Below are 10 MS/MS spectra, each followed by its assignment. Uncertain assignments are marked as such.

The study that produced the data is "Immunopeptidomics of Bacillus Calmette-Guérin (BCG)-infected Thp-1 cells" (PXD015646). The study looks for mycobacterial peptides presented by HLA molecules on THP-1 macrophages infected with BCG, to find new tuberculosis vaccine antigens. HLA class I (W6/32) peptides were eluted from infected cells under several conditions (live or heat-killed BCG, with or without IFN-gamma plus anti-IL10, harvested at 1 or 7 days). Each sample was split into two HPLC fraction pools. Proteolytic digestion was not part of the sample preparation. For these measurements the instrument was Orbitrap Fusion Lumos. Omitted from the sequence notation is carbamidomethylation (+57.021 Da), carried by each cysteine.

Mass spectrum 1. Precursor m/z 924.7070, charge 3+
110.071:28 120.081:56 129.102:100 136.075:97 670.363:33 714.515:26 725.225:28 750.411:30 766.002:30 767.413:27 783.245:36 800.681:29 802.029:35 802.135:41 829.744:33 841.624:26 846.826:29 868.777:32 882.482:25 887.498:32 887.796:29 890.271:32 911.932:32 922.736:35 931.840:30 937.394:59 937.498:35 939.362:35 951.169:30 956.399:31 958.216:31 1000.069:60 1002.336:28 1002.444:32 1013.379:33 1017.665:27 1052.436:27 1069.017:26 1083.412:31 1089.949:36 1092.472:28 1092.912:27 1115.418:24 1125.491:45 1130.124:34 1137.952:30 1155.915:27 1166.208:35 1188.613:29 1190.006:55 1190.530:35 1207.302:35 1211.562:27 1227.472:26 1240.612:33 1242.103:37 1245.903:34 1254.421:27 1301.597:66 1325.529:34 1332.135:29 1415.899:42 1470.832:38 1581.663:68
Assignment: no confident match

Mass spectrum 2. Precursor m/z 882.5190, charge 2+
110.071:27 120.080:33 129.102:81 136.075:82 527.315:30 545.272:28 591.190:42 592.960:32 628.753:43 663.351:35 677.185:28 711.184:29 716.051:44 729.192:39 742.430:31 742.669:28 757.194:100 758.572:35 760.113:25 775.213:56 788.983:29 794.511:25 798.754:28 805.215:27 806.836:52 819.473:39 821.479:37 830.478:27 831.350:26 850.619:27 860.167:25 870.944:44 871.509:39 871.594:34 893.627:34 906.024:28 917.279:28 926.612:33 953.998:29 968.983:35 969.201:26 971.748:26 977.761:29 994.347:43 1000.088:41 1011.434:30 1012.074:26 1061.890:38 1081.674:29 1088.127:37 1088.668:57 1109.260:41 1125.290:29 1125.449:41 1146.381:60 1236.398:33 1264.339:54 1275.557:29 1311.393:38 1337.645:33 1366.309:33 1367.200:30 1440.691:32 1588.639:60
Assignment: no reliable match

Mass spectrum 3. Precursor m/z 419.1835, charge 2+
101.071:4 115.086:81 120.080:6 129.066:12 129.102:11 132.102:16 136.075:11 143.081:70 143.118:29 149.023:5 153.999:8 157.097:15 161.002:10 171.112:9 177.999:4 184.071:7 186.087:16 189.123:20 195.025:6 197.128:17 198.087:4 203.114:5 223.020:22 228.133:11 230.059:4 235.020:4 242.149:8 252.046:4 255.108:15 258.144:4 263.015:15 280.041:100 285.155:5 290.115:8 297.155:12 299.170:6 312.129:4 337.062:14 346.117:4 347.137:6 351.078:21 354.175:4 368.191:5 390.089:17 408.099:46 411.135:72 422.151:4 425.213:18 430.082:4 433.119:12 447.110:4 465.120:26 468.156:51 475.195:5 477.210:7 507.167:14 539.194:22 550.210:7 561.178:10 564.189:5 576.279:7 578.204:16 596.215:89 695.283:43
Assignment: no peptide assigned

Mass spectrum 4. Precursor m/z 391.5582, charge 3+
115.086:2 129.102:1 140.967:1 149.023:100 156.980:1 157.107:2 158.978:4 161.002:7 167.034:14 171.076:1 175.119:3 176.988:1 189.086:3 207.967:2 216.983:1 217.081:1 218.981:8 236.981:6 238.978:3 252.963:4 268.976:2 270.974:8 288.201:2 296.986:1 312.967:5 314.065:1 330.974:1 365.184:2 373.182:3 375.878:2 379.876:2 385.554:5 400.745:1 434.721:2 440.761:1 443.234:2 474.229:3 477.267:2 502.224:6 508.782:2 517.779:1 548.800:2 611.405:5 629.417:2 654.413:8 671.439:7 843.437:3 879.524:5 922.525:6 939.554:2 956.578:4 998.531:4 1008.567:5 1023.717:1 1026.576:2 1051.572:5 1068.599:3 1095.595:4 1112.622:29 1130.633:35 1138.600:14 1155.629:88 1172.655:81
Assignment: SEREARRLR, 90%
Matched peaks: y1-H2O 157.11, y1 175.12, a2 189.09, b2 217.08, y2 288.20, b6++ 365.18, b3 373.18, parent-H2O+++ 385.55, y6++ 400.75, b7-NH3++ 434.72, b7++ 443.23, a4 474.23, b4 502.22, y5-NH3 654.41, y5 671.44, y7-NH3 939.55, y7 956.58, y8-NH3 1068.60, parent 1172.66

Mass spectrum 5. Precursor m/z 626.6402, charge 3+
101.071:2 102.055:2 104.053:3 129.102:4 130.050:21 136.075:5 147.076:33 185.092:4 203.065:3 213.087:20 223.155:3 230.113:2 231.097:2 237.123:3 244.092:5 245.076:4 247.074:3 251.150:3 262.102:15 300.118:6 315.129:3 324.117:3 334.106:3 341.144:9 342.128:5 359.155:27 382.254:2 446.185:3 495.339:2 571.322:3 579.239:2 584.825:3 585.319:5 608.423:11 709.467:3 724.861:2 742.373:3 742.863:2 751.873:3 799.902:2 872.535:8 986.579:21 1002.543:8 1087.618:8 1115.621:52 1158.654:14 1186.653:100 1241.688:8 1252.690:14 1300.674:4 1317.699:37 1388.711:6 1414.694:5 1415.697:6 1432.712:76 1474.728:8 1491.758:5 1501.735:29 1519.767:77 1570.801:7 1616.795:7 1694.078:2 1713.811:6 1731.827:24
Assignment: not identified

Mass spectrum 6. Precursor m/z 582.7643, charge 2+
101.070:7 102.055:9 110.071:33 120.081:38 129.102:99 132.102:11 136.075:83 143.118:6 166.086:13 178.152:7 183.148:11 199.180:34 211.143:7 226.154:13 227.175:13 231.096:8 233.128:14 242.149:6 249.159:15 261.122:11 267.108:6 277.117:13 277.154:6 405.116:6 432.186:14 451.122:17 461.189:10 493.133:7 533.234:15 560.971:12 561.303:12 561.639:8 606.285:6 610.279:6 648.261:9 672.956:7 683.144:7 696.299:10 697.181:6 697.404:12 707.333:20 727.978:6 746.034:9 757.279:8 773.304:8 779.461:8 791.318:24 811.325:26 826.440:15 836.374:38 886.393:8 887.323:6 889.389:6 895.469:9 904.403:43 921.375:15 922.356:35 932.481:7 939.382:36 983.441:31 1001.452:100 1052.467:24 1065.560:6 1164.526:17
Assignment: unknown

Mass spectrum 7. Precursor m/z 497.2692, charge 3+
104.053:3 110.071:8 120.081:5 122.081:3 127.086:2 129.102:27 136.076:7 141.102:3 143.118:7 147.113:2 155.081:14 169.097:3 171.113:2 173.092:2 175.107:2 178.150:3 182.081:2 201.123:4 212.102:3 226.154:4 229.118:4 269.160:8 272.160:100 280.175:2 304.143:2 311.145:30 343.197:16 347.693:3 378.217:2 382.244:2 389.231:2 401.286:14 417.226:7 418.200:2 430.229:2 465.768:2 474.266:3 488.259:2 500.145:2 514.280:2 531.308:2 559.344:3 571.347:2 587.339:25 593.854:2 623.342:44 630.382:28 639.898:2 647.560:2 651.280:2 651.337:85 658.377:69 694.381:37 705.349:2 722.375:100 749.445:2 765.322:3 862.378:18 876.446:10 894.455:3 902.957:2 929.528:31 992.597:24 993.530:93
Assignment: unknown

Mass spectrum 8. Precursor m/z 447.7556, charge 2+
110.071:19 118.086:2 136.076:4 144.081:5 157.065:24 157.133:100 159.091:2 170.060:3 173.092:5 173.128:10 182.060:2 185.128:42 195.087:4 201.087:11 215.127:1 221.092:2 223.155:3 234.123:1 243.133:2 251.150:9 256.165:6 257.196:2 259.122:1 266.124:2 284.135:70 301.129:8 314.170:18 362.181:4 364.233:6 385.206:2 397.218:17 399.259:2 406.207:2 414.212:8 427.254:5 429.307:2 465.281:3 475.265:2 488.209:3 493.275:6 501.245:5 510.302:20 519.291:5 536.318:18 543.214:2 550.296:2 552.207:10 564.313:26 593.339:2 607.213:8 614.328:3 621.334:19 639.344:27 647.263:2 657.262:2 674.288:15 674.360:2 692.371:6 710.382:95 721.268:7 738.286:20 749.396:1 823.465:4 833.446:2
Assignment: ALAELLHGA, 98%
Matched peaks: H immonium 110.07, a2 157.13, internal-AE-CO 173.09, b2 185.13, internal-HG 195.09, internal-AE 201.09, internal-LH-CO 223.16, internal-EL 243.13, internal-LH 251.15, b3 256.17, y3-H2O 266.12, y3 284.14, internal-LAE 314.17, internal-LLH 364.23, b4 385.21, y4 397.22, internal-LAEL 427.25, internal-ELLH 493.28, y5 510.30, y6-H2O 621.33, y6 639.34, y7-H2O 692.37, y7 710.38, y8 823.47

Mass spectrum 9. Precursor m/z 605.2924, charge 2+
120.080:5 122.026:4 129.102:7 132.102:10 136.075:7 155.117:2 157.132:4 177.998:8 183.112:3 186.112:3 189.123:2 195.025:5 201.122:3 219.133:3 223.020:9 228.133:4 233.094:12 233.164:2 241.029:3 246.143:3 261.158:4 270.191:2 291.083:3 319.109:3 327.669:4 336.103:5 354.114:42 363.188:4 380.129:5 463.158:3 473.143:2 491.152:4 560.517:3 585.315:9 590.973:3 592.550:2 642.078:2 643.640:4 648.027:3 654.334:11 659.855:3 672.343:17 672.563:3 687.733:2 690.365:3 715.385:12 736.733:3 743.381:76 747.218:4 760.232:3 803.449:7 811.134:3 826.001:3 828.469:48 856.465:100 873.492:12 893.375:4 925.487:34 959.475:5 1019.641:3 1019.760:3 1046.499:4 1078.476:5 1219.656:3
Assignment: no confident match

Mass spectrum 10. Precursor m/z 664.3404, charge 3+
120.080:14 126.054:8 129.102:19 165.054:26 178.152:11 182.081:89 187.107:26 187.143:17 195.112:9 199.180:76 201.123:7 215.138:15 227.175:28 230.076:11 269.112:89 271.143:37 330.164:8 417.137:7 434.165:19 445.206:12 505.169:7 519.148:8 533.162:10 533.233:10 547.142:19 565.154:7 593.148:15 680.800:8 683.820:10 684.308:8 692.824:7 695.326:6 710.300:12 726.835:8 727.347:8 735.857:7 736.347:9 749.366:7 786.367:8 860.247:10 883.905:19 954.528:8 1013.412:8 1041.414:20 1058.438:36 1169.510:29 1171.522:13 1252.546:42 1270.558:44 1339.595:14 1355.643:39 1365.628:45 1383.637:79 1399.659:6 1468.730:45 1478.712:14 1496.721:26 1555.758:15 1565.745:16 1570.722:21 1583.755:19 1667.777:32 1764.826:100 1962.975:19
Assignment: unassigned